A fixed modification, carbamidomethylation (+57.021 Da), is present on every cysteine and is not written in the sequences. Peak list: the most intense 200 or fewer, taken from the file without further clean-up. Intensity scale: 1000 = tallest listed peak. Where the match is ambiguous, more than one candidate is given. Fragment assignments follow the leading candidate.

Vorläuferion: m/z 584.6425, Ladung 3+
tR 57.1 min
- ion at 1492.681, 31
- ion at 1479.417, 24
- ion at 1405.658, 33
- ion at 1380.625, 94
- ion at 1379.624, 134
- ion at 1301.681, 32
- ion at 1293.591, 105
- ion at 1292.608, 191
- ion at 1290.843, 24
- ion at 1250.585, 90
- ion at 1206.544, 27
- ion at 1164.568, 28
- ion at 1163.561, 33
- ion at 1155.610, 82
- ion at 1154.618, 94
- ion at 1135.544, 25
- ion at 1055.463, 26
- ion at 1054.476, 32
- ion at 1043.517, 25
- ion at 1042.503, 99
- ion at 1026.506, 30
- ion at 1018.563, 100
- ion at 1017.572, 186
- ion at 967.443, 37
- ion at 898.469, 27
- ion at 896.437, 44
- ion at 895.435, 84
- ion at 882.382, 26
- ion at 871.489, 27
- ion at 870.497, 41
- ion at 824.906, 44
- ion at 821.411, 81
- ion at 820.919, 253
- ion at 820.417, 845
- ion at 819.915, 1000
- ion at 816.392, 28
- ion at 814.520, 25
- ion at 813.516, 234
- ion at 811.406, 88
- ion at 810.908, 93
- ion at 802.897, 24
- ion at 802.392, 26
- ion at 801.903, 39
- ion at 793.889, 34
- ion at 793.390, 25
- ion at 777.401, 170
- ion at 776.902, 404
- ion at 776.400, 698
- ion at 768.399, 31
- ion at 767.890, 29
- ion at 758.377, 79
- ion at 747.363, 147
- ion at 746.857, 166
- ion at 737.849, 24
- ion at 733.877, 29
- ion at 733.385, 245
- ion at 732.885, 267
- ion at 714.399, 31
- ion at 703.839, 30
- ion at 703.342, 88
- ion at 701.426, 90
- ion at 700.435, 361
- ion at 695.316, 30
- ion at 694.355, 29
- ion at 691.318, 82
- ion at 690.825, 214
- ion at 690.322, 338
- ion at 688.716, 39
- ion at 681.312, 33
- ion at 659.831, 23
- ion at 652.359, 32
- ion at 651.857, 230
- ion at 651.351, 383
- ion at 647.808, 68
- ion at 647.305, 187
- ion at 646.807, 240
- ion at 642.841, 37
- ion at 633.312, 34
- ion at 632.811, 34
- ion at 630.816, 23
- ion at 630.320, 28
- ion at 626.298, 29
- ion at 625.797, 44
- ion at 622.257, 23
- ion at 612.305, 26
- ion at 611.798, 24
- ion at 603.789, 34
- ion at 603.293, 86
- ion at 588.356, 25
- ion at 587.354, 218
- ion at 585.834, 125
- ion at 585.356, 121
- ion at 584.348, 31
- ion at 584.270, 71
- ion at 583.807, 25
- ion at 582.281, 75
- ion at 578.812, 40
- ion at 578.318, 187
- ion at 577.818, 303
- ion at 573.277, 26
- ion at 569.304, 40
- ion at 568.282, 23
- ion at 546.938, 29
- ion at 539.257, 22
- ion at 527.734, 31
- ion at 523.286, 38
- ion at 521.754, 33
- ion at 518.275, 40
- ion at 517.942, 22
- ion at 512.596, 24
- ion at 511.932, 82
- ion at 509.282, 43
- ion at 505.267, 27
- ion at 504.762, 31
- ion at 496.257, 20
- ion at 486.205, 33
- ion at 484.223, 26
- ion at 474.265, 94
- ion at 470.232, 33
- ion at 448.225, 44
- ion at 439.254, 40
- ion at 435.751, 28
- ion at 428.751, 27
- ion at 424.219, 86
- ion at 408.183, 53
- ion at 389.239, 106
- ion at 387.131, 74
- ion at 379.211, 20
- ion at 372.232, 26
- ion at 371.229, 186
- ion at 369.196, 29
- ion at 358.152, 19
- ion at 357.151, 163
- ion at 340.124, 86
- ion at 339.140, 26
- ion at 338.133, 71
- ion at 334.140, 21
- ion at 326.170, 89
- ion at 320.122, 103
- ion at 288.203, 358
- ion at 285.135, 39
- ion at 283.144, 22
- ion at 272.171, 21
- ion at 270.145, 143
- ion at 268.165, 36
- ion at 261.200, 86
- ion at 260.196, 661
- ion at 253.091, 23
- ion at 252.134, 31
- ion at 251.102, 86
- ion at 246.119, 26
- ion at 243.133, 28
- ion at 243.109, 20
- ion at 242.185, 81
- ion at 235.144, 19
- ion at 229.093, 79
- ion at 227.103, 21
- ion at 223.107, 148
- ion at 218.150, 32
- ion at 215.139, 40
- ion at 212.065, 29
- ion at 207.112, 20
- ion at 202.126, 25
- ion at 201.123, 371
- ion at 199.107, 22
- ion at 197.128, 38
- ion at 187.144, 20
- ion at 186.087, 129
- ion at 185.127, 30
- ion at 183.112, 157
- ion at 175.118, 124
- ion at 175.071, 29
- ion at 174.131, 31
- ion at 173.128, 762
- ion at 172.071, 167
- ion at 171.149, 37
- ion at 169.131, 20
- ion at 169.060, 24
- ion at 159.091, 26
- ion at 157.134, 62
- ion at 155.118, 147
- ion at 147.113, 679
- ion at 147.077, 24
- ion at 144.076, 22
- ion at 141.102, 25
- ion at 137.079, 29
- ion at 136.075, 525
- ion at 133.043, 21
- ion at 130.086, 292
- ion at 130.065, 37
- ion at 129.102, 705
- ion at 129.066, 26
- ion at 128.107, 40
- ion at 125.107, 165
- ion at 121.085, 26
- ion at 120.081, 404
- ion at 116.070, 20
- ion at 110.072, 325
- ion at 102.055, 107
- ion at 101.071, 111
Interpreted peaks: y(1) +K = 147.113, y(2) +L = 260.196, y(3) +E = 389.239, y(6) +EPV = 714.399, y(7) +R = 870.497, y(7)^2 = 435.751, y(8) +F = 1017.572, y(9) +H = 1154.618, y(9)^2 = 577.818, y(10)^2 +F = 651.351, y(11)^2 +Y = 732.885, y(12)^2 +S = 776.400, y(13)^2 +S = 819.915, b(2) +LS = 201.123, b(10)^2 = 632.811, b(12)^2 +VE = 746.857, y(1)-18 = 129.102, y(1)-17 = 130.086, y(2)-18 = 242.185, y(3)-18 = 371.229, y(9)-17^2 = 569.304, y(10)-17^2 = 642.841, y(12)-17^2 = 767.890, y(13)-18^2 = 810.908, b(2)-18 = 183.112, b(3)-18 = 270.145, a(2) = 173.128, internal SS-28 = 147.077, internal PV-28 = 169.131, internal SS = 175.071, internal PV = 197.128, internal EP-28 = 199.107, internal EL-28 = 215.139, internal SY-28 = 223.107, internal EP = 227.103, internal EL = 243.133, internal SY = 251.102, internal FH = 285.135, internal SSY-18 = 320.122, internal EPV = 326.170, internal SSY = 338.133, internal PVEL = 439.254, immonium E = 102.055, immonium H = 110.072, immonium F = 120.081, immonium Y = 136.075, immonium F M+1 = 121.085, immonium Y M+1 = 137.079, a(2) M+1 = 174.131, b(2) M+1 = 202.126, y(2) M+1 = 261.200, internal SSY M+1 = 339.140, y(3)-18 M+1 = 372.232, y(9)^2 M+1 = 578.318, b(10)^2 M+1 = 633.312, y(10)^2 M+1 = 651.857, y(10)^2 M+2 = 652.359, y(11)^2 M+1 = 733.385, b(12)^2 M+1 = 747.363, y(12)-17^2 M+1 = 768.399, y(12)^2 M+1 = 776.902, y(12)^2 M+2 = 777.401, y(13)-18^2 M+1 = 811.406, y(13)^2 M+1 = 820.417, y(13)^2 M+2 = 820.919
Sequences that fit:
- LSSYFHFREPVELK [99%]
Molecular formula: C83H122N20O22
Precursor mass error: +0.8 ppm
Protein match: Radial spoke head protein 9 homolog (RSPH9, Q9H1X1)

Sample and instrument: Sample species: Homo sapiens. The enzyme used for digestion was trypsin. The fragmentation method was HCD.